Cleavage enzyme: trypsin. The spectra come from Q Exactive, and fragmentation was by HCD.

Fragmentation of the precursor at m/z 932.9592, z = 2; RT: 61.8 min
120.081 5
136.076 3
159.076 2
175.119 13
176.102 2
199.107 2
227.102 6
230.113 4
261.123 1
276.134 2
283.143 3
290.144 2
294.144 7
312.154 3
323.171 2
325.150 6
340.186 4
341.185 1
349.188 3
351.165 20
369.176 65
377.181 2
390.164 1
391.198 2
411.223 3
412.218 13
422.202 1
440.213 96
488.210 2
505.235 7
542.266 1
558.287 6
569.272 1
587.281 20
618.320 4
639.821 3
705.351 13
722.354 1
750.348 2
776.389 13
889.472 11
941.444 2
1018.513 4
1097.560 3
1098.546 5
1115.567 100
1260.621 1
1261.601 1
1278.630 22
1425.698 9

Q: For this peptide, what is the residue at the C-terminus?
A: Arginine, R.

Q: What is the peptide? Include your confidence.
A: (pyro)-QVTGAFYPELASLNTDR
Match probability: 99%

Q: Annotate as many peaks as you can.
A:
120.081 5 imm F
136.076 3 imm Y
159.076 2 int TG
175.119 13 y1
176.102 2 none
199.107 2 int PE-CO
227.102 6 int PE
230.113 4 int TGA
261.123 1 int YP
276.134 2 int GAF
283.143 3 none
290.144 2 y2
294.144 7 b3-H2O
312.154 3 b3
323.171 2 none
325.150 6 none
340.186 4 int PEL
341.185 1 none
349.188 3 none
351.165 20 b4-H2O
369.176 65 b4
377.181 2 int TGAF
390.164 1 int YPE
391.198 2 none
411.223 3 int PELA
412.218 13 a5
422.202 1 b5-H2O
440.213 96 b5
488.210 2 y4-NH3
505.235 7 y4
542.266 1 none
558.287 6 y10 2+
569.272 1 b6-H2O
587.281 20 b6
618.320 4 y5
639.821 3 y11 2+
705.351 13 y6
722.354 1 a7
750.348 2 b7
776.389 13 y7
889.472 11 y8
941.444 2 none
1018.513 4 y9
1097.560 3 y10-H2O
1098.546 5 y10-NH3
1115.567 100 y10
1260.621 1 y11-H2O
1261.601 1 y11-NH3
1278.630 22 y11
1425.698 9 y12

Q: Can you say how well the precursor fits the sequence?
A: With a calculated m/z of 932.9574, the error comes to +1.9 ppm.